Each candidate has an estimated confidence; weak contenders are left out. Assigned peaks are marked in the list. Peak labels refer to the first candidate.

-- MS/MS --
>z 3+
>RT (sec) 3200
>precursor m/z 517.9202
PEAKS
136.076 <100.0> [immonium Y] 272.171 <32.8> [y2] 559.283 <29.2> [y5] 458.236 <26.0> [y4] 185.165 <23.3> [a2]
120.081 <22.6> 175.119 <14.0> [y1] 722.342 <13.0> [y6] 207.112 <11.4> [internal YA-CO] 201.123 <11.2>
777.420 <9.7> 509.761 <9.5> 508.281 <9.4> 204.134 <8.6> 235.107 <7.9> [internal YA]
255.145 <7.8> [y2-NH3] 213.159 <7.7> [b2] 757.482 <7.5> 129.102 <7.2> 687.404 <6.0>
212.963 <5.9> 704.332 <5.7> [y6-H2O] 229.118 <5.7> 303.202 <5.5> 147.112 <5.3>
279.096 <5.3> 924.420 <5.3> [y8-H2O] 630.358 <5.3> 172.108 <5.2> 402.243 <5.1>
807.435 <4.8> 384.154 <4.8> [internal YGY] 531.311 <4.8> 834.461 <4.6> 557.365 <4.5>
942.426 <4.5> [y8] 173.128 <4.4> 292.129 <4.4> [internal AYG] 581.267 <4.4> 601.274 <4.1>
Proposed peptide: VLYAYGYYTGEPR [almost certain]
Calculated mass: 1550.7405 Da; Precursor error: -1.1 ppm; Cleavages seen: 7 of 12; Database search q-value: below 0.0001; Source protein: Glutathione S-transferase 3, mitochondrial (MGST3, Q3T100); Neutral mass: 1550.739 Da; Residues the ladder does not order: V1-L2, Y3-Y5, G6-Y7, G10-E11

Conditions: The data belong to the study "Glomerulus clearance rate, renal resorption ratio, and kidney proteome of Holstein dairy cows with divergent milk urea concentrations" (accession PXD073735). Taxon: Bos taurus. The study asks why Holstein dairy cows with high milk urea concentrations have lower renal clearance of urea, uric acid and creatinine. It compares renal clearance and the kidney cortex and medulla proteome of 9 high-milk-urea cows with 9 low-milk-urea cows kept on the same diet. Recorded for this sample: strain: German Holstein; material: kidney cortex and medulla; medium: total mixed ration, 15% crude protein. Protein cleavage by trypsin. The spectra were recorded on Q Exactive HF.